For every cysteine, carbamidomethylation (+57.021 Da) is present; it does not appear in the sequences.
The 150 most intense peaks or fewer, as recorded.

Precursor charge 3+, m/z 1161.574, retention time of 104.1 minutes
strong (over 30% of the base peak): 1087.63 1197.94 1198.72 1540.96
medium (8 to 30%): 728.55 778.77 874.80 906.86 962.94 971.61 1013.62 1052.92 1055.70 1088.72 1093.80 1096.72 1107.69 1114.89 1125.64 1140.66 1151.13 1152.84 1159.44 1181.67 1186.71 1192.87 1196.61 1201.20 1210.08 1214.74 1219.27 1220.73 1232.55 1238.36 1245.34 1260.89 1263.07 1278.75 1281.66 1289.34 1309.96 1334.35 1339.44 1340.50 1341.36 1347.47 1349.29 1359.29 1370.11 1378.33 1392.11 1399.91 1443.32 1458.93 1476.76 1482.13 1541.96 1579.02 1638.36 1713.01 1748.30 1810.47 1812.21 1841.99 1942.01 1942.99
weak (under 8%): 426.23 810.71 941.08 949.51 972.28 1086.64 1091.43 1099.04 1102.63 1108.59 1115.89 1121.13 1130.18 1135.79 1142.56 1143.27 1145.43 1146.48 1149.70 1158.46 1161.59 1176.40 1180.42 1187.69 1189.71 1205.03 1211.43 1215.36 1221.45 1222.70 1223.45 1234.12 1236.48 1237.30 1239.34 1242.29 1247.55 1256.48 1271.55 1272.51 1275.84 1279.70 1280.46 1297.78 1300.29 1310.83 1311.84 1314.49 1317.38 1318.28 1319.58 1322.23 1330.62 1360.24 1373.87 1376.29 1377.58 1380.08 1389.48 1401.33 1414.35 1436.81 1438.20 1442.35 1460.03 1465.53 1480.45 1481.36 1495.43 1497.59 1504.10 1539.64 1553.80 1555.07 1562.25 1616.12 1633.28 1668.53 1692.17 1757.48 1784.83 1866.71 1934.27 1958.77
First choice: YYYDGKDYIEFNKEIPAWVPFDPAAQITK picked at isotope +1 (strong)
Mods: none | Calculated mass: 3480.6918 Da | Backbone bonds with an ion: 10 of 28 | Protein match: Zinc-alpha-2-glycoprotein (AZGP1, P25311) | Position in protein: 137-165 | Measured neutral mass: 3481.700 Da (M+1 peak)
Interpreted peaks: 728.55 [y7+], 971.61 [b15++], 1052.92 [y27+++], 1055.70 [b17++], 1086.64 [y19++], 1087.63 [y10+], 1088.72 [y10+ 13C], 1151.13 [y20++], 1181.67 [b9+], 1186.71 [y11+], 1187.69 [y11+ 13C], 1197.94 [b19++], 1289.34 [y22++], 1540.96 [y14+], 1541.96 [y14+ 13C], 1553.80 [b12-H2O+], 1668.53 [b28++], 1942.01 [b15+], 1942.99 [b15+ 13C]

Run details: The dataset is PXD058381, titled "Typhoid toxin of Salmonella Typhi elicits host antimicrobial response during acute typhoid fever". This one is from Homo sapiens. Experimental condition: material: blood plasma, immunodepleted of 14 abundant proteins. Proteolytic enzyme: trypsin. The spectra come from LTQ Orbitrap Elite, and fragmentation was by CID. Fragment tolerance: 0.5 m/z.